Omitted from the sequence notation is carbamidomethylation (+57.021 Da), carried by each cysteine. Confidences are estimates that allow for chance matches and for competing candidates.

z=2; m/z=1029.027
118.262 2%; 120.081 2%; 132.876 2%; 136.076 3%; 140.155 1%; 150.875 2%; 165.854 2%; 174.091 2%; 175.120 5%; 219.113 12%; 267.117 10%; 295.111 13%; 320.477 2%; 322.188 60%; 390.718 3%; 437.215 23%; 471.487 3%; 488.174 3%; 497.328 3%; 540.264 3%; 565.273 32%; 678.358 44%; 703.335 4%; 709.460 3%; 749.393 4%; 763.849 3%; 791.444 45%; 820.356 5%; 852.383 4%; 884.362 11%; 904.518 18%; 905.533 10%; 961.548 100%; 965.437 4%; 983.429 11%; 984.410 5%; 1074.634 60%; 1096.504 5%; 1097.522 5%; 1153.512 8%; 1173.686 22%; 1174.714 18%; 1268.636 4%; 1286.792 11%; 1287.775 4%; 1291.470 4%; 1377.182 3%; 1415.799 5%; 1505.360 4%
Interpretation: YMMSEELVLGILLQDFR
How sure: firm
Also possible: none found
PTMs: none | Formula: C93H149N21O27S2 | Monoisotopic mass: 2056.0373 Da | Explained intensity: 79% | Bonds covered: 12 of 16 | Organism: Homo sapiens | Precursor neutral mass: 2056.039 Da | Order not fixed by the main ion series: Y1-M2, M3-E6
Peaks accounted for: 120.081 immonium F; 136.076 immonium Y; 175.120 y1; 267.117 a2; 295.111 b2; 322.188 y2; 437.215 y3; 565.273 y4; 678.358 y5; 791.444 y6; 884.362 b7; 904.518 y7; 961.548 y8; 983.429 b8; 1074.634 y9; 1096.504 b9; 1153.512 b10; 1173.686 y10; 1286.792 y11

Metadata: The biological material was derived from Homo sapiens. Peptides were generated by digestion with trypsin. Precursor fragmentation: HCD.